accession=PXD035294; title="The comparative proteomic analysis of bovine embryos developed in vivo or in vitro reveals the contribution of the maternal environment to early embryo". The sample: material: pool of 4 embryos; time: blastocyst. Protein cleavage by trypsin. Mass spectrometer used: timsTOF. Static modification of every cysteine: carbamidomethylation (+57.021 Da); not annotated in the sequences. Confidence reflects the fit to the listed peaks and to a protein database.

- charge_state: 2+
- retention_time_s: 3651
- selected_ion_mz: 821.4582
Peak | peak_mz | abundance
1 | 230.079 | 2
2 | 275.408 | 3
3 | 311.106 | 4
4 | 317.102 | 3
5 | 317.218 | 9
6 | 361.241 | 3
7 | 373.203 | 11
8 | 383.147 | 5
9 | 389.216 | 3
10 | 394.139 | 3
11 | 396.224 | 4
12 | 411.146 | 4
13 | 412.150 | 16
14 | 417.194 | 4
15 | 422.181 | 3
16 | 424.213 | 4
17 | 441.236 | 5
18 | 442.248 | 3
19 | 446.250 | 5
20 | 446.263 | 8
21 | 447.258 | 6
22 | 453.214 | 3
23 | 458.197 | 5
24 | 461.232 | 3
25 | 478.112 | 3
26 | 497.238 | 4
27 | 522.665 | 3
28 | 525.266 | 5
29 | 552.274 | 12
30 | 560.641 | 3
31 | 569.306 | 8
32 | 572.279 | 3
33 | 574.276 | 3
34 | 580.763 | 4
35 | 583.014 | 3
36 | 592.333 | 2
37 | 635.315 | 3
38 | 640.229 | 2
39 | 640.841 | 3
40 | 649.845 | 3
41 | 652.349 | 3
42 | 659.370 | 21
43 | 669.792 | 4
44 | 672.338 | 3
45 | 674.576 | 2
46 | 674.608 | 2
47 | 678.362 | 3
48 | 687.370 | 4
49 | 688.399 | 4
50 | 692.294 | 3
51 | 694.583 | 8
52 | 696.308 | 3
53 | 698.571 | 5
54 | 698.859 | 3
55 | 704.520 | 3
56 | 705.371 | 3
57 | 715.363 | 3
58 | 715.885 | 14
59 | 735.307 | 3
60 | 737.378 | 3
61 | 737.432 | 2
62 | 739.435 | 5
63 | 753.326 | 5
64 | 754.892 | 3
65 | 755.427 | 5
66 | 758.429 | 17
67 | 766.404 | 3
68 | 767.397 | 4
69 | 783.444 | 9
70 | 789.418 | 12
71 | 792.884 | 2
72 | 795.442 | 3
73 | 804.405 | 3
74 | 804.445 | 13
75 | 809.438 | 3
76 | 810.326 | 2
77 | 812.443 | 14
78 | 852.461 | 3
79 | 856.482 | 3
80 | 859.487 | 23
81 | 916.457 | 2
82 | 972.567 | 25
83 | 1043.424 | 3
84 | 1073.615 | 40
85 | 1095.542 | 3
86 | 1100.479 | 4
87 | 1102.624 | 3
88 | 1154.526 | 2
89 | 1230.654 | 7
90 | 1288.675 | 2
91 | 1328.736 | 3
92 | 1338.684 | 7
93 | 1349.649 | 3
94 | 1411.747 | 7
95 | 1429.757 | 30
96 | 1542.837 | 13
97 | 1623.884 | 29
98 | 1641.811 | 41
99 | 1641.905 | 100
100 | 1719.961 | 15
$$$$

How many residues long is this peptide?
16 residues long.

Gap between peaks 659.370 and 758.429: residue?
The separation is 99.059, consistent with valine (V) at residue mass 99.068.

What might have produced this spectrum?
VLGGNQTLTVNVEGIK (confidence 99%)

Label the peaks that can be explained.
y3 = 317.218, b5-NH3 = 424.213, y4 = 446.263, b6-NH3 = 552.274, b6 = 569.306, y11-H2O(2+) = 592.333, y12-NH3(2+) = 649.845, b7-H2O = 652.349, y6 = 659.370, y13-NH3(2+) = 678.362, y7 = 758.429, b8-NH3 = 766.404, b8 = 783.444, precursor-H2O(2+) = 812.443, y8 = 859.487, y9 = 972.567, y10 = 1073.615, y14-H2O = 1411.747, y14 = 1429.757, y15 = 1542.837, precursor = 1641.905

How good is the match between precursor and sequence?
Referenced to the computed m/z of 821.4621, the error is -4.8 ppm.

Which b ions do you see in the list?
b6 and b8.

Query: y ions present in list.
y3, y4, y6, y7, y8, y9, y10, y14 and y15.

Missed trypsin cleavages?
None.